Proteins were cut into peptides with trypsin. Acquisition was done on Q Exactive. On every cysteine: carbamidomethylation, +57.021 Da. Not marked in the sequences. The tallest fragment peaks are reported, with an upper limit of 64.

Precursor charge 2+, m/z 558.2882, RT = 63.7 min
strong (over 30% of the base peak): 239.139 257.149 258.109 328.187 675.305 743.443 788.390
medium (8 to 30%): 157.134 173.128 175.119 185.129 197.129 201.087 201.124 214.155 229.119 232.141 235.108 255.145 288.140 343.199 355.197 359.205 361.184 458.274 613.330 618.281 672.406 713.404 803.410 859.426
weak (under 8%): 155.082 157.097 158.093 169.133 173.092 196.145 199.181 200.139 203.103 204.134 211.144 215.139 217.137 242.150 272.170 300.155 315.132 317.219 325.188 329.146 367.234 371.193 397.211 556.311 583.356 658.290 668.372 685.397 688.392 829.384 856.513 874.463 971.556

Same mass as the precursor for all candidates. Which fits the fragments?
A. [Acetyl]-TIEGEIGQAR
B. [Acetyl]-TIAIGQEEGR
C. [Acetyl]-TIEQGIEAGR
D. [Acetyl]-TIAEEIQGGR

B, peptide [Acetyl]-TIAIGQEEGR.

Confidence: 99%
Fragment annotation: 675.305 = y6; 239.139 = b2-H2O; 328.187 = b3; 788.390 = y7; 257.149 = b2; 258.109 = int QE; 859.426 = y8; 185.129 = int IA; 157.134 = int IA-CO; 232.141 = y2; 175.119 = y1; 361.184 = y3; 618.281 = y5; 242.150 = int AIG; 158.093 = y1-NH3; 315.132 = int GQE